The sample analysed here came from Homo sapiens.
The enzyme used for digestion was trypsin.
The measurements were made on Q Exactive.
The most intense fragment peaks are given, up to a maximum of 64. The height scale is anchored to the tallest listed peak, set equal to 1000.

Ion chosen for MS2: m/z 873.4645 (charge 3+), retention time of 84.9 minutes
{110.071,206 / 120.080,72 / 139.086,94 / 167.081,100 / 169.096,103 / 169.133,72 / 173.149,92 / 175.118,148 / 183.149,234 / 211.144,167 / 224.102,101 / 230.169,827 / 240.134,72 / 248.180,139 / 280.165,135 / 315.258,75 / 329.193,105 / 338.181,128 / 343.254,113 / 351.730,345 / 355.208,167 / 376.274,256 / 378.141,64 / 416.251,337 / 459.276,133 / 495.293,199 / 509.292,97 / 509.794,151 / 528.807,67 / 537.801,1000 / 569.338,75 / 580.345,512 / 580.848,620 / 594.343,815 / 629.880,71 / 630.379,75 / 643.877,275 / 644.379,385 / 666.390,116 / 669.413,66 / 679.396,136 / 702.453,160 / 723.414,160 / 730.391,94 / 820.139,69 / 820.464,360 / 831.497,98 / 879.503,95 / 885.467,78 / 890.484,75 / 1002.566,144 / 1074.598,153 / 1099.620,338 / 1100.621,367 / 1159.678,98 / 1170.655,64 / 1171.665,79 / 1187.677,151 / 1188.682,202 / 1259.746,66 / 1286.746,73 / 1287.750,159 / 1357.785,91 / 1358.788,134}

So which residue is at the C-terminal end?
Residue: arginine (R).

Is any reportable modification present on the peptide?
Yes, it is modified: a TMT 6/10/11-plex tag on the N-terminus, a TMT 6/10/11-plex tag on K1, phosphorylation on S11 and oxidation on M18.

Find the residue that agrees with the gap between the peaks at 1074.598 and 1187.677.
Difference 113.079, in line with leucine or isoleucine (L/I) (residue mass 113.084).

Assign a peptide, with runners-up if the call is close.
(tmt)-K(tmt)DEWGLVAPIS(ph)PGPLTPM(ox)R (95%)

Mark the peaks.
175.118 y1+; 230.169 cleaved tag; 351.730 b2++; 355.208 y3-CH4SO+; 378.141 internal-PIS(ph); 416.251 b3++; 509.292 b4++; 537.801 b5++; 569.338 y5-CH4SO+; 594.343 b6++; 643.877 b7++; 644.379 b7++ M+1; 666.390 y6-CH4SO+; 679.396 b8++; 702.453 b2+; 723.414 y7-CH4SO+; 730.391 y6+; 820.464 y8-CH4SO+; 831.497 b3+; 1074.598 b5+; 1159.678 a6+; 1170.655 b6-NH3+; 1171.665 b6-NH3+ M+1; 1187.677 b6+; 1188.682 b6+ M+1; 1286.746 b7+; 1357.785 b8+; 1358.788 b8+ M+1

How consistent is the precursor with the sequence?
The theoretical m/z is 873.4654, which gives an error of -1.1 ppm.

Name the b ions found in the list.
b2, b3, b4, b5, b6, b7 and b8.